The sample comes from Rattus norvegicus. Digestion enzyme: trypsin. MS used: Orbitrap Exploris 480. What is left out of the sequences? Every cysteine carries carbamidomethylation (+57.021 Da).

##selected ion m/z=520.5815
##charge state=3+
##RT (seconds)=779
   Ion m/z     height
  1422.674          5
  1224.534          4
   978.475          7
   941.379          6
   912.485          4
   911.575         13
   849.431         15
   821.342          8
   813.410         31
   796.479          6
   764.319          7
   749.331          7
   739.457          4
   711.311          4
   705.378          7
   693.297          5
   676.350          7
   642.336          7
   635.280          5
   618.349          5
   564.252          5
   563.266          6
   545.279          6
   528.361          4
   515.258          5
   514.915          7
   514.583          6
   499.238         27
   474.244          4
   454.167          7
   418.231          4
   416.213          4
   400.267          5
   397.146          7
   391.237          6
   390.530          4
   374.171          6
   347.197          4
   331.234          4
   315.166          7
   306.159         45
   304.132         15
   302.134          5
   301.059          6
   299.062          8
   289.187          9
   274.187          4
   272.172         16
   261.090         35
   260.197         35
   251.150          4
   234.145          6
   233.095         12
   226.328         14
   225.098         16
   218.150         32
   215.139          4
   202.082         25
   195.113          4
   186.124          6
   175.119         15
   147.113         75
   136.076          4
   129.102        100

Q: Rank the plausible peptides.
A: HSGN[Deamidated]GKEGSSVTEAAK - 98%

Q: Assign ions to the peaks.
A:
y1-H2O+ 129.102
y1+ 147.113
y2+ 218.150
b2+ 225.098
y9+ 849.431
y3+ 289.187
internal-GKE 315.166
y10+ 978.475
b5+ 454.167
b4+ 397.146
p-H2O+++ isotope 514.915
y7+ 705.378
p-H2O+++ 514.583
y11-NH3++ 545.279
internal-TEA 302.134
y15+ 1422.674
y6+ 618.349
b7-H2O+ 693.297
b6-H2O+ 564.252
y9-H2O++ 416.213
y4+ 418.231
b7+ 711.311